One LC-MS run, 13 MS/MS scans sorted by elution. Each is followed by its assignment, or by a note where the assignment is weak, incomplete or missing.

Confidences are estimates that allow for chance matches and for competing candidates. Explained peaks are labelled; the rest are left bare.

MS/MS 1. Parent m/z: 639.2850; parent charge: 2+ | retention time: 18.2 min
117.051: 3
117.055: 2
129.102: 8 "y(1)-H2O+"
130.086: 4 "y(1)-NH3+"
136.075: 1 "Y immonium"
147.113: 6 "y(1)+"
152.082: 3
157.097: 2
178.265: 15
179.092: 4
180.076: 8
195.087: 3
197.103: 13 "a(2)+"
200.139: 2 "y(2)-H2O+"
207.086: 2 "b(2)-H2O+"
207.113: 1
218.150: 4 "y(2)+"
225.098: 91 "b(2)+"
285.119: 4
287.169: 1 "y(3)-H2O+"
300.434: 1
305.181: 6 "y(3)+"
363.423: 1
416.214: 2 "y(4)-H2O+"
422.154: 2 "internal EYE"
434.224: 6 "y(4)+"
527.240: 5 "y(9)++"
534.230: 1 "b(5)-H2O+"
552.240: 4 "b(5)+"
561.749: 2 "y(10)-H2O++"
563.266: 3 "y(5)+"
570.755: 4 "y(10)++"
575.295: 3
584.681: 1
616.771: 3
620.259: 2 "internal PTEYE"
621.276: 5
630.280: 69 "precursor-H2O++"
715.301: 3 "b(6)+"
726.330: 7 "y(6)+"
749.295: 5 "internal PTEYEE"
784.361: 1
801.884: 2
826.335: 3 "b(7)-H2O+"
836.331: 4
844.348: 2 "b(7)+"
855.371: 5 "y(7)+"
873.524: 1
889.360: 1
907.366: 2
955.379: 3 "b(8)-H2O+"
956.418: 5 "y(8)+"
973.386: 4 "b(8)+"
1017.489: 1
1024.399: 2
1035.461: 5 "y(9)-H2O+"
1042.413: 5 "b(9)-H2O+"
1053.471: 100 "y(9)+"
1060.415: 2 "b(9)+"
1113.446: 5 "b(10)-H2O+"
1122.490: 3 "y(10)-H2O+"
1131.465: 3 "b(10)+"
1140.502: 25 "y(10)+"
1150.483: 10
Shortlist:
1) HSPTEYEESAK 0.99

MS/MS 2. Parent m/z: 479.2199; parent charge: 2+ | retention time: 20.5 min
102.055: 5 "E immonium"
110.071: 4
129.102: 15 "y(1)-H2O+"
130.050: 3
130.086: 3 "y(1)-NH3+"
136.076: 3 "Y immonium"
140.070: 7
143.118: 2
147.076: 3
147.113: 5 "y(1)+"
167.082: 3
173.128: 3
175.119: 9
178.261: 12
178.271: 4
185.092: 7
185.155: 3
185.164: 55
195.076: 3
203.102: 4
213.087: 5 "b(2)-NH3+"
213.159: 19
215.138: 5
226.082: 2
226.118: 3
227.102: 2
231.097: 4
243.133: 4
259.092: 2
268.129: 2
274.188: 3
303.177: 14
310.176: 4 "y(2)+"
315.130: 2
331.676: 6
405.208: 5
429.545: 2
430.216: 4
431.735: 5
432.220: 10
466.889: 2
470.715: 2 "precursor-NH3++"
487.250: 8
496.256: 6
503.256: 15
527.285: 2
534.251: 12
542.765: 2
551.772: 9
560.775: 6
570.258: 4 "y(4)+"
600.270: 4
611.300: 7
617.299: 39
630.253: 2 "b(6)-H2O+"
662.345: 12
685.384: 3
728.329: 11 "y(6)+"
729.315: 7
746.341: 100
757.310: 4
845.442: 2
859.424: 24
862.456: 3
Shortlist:
1) QTSAMEYK 0.90
Likely interfering peptide: VLENAEGAR (2+), giving 175.12 y(1)+ | 213.16 b(2)+ | 303.18 y(3)+ | 432.22 y(4)+ | 503.26 y(5)+ | 527.29 b(5)+ | 617.30 y(6)+ | 746.34 y(7)+ | 859.42 y(8)+

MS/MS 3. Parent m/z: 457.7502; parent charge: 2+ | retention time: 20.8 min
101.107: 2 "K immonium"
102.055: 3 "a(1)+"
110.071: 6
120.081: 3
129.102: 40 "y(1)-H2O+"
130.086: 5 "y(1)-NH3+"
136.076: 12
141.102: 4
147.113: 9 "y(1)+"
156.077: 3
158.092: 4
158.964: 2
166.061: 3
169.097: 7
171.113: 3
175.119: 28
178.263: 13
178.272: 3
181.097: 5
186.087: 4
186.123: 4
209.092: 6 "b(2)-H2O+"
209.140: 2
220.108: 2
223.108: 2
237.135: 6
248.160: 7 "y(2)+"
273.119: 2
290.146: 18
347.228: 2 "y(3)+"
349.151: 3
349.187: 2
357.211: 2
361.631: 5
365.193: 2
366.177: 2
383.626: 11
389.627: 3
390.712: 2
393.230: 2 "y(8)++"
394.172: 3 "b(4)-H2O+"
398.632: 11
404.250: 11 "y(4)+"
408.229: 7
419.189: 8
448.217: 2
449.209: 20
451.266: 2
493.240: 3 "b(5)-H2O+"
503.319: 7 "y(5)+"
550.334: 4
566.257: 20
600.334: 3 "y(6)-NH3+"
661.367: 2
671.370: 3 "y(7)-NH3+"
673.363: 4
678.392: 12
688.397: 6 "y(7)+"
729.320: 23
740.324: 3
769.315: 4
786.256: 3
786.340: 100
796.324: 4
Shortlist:
1) EPANVGVTK 0.90
Likely interfering peptide: KGYFEDR (2+), giving 175.12 y(1)+ | 186.12 b(2)+ | 290.15 y(2)+ | 349.19 b(3)+ | 419.19 y(3)+ | 566.26 y(4)+ | 729.32 y(5)+ | 740.32 b(6)+ | 786.34 y(6)+

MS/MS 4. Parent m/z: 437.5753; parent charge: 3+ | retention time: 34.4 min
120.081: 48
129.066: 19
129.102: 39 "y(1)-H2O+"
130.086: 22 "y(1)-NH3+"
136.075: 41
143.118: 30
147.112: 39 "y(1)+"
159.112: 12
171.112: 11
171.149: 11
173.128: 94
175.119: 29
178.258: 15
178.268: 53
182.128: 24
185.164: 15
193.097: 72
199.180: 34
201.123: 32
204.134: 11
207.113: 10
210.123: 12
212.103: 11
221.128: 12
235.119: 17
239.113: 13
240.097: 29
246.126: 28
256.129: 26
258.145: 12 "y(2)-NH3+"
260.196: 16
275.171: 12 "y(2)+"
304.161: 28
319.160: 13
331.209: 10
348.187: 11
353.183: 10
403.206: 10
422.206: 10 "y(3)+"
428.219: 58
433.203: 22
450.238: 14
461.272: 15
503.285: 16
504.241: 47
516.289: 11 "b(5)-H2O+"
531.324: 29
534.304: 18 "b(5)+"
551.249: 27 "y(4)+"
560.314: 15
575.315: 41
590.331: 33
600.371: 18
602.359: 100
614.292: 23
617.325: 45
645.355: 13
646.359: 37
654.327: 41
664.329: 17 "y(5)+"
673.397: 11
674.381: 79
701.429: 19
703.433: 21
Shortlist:
1) LPHSVLLEM[Oxidation]QK 0.90

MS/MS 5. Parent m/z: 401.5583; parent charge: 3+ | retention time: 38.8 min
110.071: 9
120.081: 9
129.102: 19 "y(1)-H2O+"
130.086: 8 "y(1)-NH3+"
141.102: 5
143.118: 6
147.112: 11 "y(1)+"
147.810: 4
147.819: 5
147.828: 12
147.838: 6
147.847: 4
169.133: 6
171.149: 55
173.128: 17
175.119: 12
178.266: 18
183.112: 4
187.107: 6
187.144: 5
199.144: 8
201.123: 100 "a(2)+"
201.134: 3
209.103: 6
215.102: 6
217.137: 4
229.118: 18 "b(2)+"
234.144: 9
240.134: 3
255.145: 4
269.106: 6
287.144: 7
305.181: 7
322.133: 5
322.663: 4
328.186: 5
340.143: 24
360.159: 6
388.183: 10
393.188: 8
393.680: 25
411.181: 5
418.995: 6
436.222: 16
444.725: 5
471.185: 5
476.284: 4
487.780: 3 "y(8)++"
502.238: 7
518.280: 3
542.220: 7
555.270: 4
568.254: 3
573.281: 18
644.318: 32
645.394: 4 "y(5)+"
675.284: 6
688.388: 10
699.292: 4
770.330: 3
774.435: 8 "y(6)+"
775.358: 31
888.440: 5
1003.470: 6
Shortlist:
1) DLSLEEIQKK 0.90

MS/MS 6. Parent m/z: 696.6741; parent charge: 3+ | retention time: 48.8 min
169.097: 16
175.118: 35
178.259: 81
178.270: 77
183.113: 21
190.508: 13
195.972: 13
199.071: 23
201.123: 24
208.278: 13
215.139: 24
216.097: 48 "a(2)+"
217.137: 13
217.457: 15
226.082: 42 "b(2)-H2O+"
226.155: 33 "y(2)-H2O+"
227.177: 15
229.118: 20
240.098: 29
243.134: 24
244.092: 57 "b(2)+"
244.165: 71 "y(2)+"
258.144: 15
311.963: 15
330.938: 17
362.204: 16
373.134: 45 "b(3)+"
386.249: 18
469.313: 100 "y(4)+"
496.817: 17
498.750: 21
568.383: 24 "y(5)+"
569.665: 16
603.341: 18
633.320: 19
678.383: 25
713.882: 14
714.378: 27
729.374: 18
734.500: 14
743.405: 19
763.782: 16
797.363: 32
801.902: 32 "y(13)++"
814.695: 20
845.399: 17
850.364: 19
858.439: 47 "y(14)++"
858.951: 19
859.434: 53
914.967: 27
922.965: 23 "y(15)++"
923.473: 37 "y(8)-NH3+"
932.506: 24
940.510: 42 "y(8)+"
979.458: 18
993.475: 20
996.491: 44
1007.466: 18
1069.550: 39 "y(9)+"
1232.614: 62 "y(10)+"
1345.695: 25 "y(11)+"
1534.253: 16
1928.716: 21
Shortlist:
1) NEELEQLYEDQEVPKPK 0.99

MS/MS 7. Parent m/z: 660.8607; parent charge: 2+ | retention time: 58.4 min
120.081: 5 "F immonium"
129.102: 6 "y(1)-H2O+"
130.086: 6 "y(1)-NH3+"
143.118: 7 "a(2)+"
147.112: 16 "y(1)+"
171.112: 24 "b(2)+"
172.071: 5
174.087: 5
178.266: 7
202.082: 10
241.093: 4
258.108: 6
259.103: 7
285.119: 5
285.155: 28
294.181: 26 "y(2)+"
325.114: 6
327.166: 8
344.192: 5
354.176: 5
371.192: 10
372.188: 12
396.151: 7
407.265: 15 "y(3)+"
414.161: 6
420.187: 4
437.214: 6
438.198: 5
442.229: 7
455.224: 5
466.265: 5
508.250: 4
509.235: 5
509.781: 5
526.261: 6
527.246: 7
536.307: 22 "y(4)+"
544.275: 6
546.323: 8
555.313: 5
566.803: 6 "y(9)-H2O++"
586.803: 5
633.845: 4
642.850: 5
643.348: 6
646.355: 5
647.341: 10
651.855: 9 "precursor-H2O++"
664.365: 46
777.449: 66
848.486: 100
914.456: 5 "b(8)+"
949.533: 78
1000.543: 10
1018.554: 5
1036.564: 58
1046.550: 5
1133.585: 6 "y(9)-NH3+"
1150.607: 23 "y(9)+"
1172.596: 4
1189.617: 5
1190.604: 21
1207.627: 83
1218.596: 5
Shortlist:
1) GLELERSELFK 0.75
2) LGELERSELFK 0.15
3) GLELRESELFK 0.05
The order of two neighbouring residues is in doubt.

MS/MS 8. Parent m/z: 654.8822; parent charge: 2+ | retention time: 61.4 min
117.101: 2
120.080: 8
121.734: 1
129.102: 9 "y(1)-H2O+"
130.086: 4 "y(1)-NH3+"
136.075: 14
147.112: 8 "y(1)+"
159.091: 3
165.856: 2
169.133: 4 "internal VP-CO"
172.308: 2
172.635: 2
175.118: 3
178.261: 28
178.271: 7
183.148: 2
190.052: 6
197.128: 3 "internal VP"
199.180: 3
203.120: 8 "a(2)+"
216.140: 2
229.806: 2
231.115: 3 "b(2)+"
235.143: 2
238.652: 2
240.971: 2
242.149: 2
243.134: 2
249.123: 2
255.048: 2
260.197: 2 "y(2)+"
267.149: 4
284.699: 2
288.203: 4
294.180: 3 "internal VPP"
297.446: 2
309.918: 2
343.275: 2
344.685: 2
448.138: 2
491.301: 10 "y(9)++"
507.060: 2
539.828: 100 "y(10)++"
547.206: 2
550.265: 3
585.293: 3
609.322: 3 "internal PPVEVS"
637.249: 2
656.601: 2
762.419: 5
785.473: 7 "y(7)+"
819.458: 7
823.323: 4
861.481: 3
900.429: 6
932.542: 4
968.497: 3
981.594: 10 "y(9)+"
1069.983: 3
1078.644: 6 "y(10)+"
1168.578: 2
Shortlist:
1) MVPPVEVSPLIK 0.90

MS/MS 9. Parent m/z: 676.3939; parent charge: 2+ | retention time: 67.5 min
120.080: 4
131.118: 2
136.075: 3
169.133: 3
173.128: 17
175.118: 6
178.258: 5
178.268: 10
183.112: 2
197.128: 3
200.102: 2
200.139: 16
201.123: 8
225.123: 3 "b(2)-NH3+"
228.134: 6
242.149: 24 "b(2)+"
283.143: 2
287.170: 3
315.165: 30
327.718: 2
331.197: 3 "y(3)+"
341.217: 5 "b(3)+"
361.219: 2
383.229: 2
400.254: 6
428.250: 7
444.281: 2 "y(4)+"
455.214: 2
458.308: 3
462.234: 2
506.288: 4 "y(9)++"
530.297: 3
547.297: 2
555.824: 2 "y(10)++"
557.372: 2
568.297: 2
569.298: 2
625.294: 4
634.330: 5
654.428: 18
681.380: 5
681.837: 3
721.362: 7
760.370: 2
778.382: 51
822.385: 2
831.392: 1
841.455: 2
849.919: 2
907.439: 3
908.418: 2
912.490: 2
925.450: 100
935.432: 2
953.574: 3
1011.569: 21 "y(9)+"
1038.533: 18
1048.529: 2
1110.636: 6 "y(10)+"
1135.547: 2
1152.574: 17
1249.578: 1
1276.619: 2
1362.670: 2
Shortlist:
1) IQVPIEDILPSK 0.90

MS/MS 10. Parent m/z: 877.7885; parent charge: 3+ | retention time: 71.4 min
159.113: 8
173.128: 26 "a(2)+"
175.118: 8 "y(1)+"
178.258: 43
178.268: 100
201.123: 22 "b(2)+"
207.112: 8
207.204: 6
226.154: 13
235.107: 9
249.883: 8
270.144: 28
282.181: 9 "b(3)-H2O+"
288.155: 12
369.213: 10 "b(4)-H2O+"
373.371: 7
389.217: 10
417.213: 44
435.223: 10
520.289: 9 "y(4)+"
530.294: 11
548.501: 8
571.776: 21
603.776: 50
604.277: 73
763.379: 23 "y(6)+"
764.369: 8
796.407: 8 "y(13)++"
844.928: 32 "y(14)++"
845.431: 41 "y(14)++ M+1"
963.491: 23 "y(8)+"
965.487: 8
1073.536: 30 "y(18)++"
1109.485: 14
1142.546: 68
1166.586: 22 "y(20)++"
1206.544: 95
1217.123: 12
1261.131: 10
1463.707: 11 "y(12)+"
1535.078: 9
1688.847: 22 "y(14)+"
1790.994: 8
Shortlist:
1) LSVSVTQLDPKEEELSLQDITMR 0.90
Likely interfering peptide: SISFIPPDGEFELM[Oxidation]R (2+), giving 288.16 b(3)+ | 435.22 b(4)+ | 1109.49 y(9)+ | 1206.54 y(10)+

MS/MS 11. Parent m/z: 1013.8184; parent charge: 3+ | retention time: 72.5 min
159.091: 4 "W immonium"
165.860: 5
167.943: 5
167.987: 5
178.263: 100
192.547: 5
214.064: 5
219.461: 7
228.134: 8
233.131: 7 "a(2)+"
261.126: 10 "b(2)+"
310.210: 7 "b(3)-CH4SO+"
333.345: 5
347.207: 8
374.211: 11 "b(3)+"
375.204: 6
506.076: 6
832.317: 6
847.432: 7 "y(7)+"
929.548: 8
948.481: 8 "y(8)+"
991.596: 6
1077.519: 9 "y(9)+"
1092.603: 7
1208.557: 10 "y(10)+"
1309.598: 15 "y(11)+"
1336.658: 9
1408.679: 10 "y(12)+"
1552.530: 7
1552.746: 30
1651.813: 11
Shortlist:
1) M[Oxidation]LLADQGQSWKEEVVTMETWQEGSLK 0.90
Likely interfering peptide: AVGFVSEDEYLEIQGITR (2+), giving 228.13 b(3)+ | 375.20 b(4)+ | 1092.60 y(9)+ | 1552.75 y(13)+ | 1651.81 y(14)+

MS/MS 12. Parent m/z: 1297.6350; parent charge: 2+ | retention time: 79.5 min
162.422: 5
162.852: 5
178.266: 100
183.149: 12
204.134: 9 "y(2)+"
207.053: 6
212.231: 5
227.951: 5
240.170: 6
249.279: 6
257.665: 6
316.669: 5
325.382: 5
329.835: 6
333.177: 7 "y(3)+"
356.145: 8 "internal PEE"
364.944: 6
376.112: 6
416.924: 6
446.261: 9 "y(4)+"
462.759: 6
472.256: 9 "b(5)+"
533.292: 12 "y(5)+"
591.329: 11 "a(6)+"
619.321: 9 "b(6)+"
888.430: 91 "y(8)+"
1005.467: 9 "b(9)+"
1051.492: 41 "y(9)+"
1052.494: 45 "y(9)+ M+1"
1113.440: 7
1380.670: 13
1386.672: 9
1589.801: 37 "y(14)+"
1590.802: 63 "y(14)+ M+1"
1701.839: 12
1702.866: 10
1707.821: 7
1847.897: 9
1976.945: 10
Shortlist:
1) GFGPIFEEQPINTIYPEESLEGK 0.90

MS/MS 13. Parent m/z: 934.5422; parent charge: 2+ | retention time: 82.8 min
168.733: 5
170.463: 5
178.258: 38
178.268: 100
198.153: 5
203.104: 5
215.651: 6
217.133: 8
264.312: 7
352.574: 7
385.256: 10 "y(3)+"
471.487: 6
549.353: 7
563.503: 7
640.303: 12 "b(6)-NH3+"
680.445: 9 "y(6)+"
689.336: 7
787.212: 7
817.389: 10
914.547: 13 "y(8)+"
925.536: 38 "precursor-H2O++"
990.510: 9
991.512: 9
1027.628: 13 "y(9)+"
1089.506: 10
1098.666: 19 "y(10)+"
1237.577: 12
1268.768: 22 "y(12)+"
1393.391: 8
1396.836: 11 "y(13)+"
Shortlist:
1) QPFVQGLALYAPVVLPR 0.90
Likely interfering peptide: SGPFGQIFRPDNFVFGQSGAGNNWAK (3+), giving 689.34 y(6)+ | 817.39 y(8)+ | 990.51 b(9)+ | 1089.51 y(11)+

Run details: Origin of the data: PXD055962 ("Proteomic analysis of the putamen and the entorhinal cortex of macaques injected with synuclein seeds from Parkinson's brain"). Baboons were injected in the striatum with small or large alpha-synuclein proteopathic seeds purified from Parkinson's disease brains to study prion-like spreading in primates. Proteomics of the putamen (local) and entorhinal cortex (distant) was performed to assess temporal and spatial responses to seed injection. Proteins were proteolysed with trypsin. MS instrument: Orbitrap Fusion Lumos | fragmentation: HCD.